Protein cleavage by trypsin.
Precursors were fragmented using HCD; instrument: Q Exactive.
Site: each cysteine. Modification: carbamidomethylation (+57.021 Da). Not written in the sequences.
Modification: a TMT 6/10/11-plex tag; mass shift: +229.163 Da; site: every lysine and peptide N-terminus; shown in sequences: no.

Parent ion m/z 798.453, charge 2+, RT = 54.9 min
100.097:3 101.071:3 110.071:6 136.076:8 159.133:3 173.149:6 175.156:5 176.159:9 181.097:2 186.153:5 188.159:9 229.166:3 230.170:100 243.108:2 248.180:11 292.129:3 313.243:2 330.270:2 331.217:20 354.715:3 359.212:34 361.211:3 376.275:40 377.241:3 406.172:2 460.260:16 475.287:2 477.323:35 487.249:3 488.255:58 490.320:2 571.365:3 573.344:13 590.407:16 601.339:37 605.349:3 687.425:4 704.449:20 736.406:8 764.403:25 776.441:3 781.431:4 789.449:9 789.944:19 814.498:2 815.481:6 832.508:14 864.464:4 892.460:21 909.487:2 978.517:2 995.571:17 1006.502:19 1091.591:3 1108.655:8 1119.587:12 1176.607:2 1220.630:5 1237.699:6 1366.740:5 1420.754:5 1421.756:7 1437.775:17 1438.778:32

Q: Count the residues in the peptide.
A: Number of residues: 9.

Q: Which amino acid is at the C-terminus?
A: The residue is lysine (K).

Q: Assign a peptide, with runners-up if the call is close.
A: EELYQNLTK
Estimated confidence: 0.99

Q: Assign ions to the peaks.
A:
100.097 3 ?
101.071 3 imm(Q)
110.071 6 ?
136.076 8 imm(Y)
159.133 3 ?
173.149 6 ?
175.156 5 ?
176.159 9 ?
181.097 2 ?
186.153 5 ?
188.159 9 ?
229.166 3 ?
230.170 100 intact tag
243.108 2 int QN
248.180 11 ?
292.129 3 int YQ
313.243 2 ?
330.270 2 ?
331.217 20 a1
354.715 3 ?
359.212 34 b1
361.211 3 ?
376.275 40 y1
377.241 3 ?
406.172 2 int YQN
460.260 16 a2
475.287 2 ?
477.323 35 y2
487.249 3 ?
488.255 58 b2
490.320 2 ?
571.365 3 ?
573.344 13 a3
590.407 16 y3
601.339 37 b3
605.349 3 ?
687.425 4 y4-NH3
704.449 20 y4
736.406 8 a4
764.403 25 b4
776.441 3 ?
781.431 4 ?
789.449 9 precursor-H2O++
789.944 19 precursor-NH3++
814.498 2 y5-H2O
815.481 6 y5-NH3
832.508 14 y5
864.464 4 a5
892.460 21 b5
909.487 2 ?
978.517 2 ?
995.571 17 y6
1006.502 19 b6
1091.591 3 a7
1108.655 8 y7
1119.587 12 b7
1176.607 2 ?
1220.630 5 b8
1237.699 6 y8
1366.740 5 ?
1420.754 5 ?
1421.756 7 ?
1437.775 17 ?
1438.778 32 ?

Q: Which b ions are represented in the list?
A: b1, b2, b3, b4, b5, b6, b7 and b8.

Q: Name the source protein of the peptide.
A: Spectrin alpha chain, non-erythrocytic 1 (SPTAN1, I3JZ89), residues 2426 to 2434.